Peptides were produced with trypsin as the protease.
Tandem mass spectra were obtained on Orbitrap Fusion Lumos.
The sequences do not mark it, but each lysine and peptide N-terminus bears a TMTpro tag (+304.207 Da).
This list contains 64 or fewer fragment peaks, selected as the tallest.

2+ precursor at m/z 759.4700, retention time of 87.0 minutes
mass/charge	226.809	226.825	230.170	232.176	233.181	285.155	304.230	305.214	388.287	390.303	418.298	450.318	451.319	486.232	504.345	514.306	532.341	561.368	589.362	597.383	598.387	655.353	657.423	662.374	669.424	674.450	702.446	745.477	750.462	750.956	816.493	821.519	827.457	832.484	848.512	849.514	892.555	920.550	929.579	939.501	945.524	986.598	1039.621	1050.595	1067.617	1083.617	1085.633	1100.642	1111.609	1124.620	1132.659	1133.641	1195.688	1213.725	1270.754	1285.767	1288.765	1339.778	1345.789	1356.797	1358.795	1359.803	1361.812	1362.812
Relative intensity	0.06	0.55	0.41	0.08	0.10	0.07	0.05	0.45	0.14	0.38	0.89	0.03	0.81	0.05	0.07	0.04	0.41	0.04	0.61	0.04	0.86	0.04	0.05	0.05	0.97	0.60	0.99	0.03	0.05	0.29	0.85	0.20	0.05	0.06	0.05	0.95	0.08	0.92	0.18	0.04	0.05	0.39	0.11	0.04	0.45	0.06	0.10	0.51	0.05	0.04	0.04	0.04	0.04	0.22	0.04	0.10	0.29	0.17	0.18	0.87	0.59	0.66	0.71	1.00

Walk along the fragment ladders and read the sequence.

The precursor has m/z 759.4700 and charge 2+, which gives a neutral mass of 1516.925 Da.

y ladder, starting at 19.018 for water plus a proton, read from the C-terminus:
y1 451.319: +432.301 = K(+304.21)
y2 598.387: +147.068 = F
y3 669.424: +71.037 = A
y4 816.493: +147.069 = F
y5 929.579: +113.086 = L/I
y6 986.598: +57.019 = G
y7 1100.642: +114.044 = N
From the final y ion to the full peptide (MH+): 417.29 = L/I with the terminal +304.21

The b series goes from the N-terminus, and its starting value is a proton (1.007):
b1 418.298: +417.291 = L/I with the terminal +304.21
b2 532.341: +114.043 = N
b3 589.362: +57.021 = G
b4 702.446: +113.084 = L/I
b5 849.514: +147.068 = F
b6 920.550: +71.036 = A
b7 1067.617: +147.067 = F
Gap from the last b ion to MH+ - H2O: 432.31 = K(+304.21)

LNGLFAFK, calculated mass 1516.926 Da, is the peptide that was matched. The steps do not tell L from I, so the letters chosen there are not shown by the ladders.

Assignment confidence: near certain
Explained peaks:
285.155  int. NGL
305.214  tag ion
390.303  a1+
418.298  b1+
451.319  y1+
504.345  a2+
532.341  b2+
561.368  a3+
589.362  b3+
598.387  y2+
669.424  y3+
674.450  a4+
702.446  b4+
750.462  precursor-H2O++
750.956  precursor-NH3++
816.493  y4+
821.519  a5+
832.484  b5-NH3+
849.514  b5+
892.555  a6+
920.550  b6+
929.579  y5+
986.598  y6+
1039.621  a7+
1050.595  b7-NH3+
1067.617  b7+
1083.617  y7-NH3+
1100.642  y7+